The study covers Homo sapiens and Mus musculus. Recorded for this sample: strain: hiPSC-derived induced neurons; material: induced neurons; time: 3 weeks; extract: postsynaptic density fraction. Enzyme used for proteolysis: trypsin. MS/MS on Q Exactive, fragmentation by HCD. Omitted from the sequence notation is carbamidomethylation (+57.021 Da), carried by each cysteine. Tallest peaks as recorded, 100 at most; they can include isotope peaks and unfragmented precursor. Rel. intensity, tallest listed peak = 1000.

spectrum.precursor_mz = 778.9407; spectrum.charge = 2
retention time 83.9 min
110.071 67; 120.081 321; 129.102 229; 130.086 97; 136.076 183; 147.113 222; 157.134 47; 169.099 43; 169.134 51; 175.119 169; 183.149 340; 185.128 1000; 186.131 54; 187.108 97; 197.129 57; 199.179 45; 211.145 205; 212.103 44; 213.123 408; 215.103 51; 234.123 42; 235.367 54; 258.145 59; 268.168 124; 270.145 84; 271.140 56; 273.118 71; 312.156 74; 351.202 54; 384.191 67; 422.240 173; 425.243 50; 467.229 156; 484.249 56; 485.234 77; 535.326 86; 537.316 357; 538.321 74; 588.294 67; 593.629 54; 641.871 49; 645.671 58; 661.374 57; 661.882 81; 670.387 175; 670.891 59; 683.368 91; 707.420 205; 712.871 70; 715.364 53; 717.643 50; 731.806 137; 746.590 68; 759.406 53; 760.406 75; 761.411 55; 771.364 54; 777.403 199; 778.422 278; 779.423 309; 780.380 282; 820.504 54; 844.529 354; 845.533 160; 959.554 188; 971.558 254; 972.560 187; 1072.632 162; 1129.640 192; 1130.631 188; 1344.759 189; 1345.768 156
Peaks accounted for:
185.128 a2
213.123 b2
844.529 y7
120.081 imm(F)
129.102 y1-H2O
147.113 y1
1344.759 y12
959.554 y8
422.240 y3
1072.632 y9
845.533 y7 isotope
467.229 b5-H2O
1345.768 y12 isotope
130.086 y1-NH3
535.326 y4
270.145 b3
485.234 b5
312.156 int. DPV
273.118 int. GNT
384.191 b4
258.145 y2-NH3
197.129 int. PV
271.140 int. VGN
186.131 a2 isotope
169.134 int. PV-CO
425.243 int. IDPV
Assignment: (+26.02)-SVGNTIDPVILFQK
Probability: 0.75
Alternative assignments: -